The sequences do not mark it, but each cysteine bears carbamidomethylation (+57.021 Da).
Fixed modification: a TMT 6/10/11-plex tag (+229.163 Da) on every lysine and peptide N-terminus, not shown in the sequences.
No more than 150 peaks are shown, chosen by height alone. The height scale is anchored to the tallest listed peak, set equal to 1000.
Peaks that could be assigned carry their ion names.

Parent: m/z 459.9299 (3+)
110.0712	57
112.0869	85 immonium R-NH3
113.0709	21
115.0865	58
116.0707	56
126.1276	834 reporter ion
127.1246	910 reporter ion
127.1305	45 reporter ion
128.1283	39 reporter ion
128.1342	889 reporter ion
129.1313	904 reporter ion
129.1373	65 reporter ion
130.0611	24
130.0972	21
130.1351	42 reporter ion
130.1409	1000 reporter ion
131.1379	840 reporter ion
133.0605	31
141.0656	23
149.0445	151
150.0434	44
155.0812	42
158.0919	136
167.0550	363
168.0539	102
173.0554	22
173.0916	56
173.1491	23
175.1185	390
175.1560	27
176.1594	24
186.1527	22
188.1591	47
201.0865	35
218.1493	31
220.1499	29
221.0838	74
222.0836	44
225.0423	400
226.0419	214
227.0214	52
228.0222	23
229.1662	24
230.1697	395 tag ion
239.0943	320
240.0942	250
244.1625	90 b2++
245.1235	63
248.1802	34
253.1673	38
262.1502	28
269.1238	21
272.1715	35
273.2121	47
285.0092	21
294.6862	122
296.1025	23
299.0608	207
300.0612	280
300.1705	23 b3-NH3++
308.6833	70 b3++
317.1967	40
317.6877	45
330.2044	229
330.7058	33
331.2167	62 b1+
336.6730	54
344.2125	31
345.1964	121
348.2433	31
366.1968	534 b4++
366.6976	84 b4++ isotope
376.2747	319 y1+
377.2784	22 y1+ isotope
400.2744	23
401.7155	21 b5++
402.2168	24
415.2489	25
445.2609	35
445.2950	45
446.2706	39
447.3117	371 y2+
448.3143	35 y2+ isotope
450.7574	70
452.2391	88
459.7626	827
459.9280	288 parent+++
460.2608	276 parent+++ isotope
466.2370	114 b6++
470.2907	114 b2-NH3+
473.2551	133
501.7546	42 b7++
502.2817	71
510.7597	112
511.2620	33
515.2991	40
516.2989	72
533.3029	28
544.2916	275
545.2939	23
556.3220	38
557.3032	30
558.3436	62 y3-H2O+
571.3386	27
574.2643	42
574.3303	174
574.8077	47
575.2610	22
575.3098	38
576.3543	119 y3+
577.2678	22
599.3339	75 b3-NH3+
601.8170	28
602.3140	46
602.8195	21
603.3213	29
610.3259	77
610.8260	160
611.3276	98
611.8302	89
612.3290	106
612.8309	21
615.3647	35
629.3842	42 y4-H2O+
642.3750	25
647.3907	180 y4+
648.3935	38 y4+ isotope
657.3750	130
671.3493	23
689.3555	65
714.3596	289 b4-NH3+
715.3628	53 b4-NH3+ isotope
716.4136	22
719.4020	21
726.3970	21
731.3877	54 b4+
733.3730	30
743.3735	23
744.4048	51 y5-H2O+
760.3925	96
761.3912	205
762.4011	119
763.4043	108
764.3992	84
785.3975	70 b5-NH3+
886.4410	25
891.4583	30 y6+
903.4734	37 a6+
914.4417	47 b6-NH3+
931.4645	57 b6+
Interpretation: TREDAEAK [99%]
Mods: only the fixed ones | Formula: C52[13C]8H102N14[15N]2O20 | Monoisotopic mass: 1376.7665 Da | Error: +1.0 ppm | Intensity explained: 52% | Observed mass: 1376.768 Da | Residues whose order the peaks leave open: none

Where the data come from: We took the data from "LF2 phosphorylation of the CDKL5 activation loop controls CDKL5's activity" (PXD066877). The sample comes from Chlamydomonas reinhardtii. Recorded for this sample: method: TMT 6-plex, Q Exactive Plus. The proteins were cleaved with trypsin. Fragmentation | HCD.